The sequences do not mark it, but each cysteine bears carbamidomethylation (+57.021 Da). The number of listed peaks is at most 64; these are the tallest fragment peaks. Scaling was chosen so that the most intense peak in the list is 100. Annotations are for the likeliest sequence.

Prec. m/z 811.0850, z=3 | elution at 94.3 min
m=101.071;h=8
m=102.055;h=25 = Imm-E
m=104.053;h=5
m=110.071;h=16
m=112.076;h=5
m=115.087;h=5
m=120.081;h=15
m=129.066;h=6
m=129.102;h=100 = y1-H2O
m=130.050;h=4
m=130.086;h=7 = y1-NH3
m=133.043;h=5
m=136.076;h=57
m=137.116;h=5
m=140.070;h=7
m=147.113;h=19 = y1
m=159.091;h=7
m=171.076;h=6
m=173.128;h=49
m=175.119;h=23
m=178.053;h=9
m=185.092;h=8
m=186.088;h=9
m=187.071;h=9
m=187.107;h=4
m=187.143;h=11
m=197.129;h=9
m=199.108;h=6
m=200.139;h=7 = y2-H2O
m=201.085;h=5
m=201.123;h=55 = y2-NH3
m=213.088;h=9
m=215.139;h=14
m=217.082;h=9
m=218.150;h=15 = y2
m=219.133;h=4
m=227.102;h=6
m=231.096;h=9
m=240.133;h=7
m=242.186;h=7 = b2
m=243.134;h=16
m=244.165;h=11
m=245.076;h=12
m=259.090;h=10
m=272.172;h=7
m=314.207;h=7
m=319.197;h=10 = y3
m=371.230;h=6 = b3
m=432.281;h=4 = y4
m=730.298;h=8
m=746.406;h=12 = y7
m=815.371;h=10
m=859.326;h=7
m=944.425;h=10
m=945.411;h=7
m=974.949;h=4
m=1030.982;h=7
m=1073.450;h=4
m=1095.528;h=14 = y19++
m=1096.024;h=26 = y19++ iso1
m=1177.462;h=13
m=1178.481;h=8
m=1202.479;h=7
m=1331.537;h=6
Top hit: IKEVTERAEEEEEINAELTAK
Confidence: fairly high
Modifications: none; Calculated monoisotopic mass: 2430.2126 Da; Precursor mass error: +8.5 ppm; Protein: Myosin-8 (MYH8, P13535); Protein's organism: Homo sapiens; Order not fixed by the main ion series: I1-K2, V4-I14, N15-E17

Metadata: The sample originates from Homo sapiens. Conditions of this sample: material: breast tumour tissue (FFPE) spiked with super-SILAC mix. The peptides result from digestion with trypsin. The peptide ions were fragmented by HCD.